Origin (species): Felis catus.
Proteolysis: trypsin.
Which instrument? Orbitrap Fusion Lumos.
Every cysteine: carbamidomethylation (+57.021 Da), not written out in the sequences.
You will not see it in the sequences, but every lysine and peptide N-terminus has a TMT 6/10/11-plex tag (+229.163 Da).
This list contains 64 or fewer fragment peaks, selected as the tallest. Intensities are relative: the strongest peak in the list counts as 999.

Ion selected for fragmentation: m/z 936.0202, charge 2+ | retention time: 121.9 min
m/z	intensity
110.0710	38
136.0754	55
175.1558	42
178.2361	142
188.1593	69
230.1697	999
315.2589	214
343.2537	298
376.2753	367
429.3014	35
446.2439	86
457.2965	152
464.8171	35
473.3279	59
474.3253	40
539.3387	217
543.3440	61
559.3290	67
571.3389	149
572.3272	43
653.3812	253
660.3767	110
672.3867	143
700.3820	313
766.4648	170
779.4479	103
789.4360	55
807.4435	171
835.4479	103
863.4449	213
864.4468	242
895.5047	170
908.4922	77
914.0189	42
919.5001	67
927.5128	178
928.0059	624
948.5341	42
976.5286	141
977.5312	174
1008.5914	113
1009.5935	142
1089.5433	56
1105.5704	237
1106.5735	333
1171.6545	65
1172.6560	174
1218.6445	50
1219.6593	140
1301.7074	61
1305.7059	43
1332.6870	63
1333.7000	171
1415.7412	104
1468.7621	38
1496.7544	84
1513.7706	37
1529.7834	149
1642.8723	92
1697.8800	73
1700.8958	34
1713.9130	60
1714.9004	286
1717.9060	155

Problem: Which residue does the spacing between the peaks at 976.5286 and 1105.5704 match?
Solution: Gap of 129.0418 observed, consistent with residue mass 129.0426 for glutamate (E).

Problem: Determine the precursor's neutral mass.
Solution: With 1.00728 as the proton mass, (m/z − 1.00728) × 2 = 1870.026 Da.

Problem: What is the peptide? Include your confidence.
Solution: LNNEYLELNYK (0.99)

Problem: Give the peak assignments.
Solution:
ion	m/z
immonium Y	136.08
intact tag	230.17
a1	315.26
b1	343.25
y1	376.28
a2	429.30
b2	457.30
y2	539.34
a3	543.34
b3	571.34
y3	653.38
a4	672.39
b4	700.38
y4	766.46
a5	835.45
b5	863.44
y5	895.50
precursor-NH3++	927.51
a6	948.53
b6	976.53
b6 M+1	977.53
y6	1008.59
y6 M+1	1009.59
b7	1105.57
y7	1171.65
b8	1218.64
b9	1332.69

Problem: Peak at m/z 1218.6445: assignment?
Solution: The peak at m/z 1218.6445 belongs to b8, i.e. the first 8 residues (LNNEYLEL), charge 1+.

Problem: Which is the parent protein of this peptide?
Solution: Neprilysin (MME, A0ABI7WS94), residues 492 to 502.

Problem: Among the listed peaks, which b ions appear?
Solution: b1, b2, b3, b4, b5, b6, b7, b8 and b9.

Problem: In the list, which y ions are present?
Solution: y1, y2, y3, y4, y5, y6 and y7.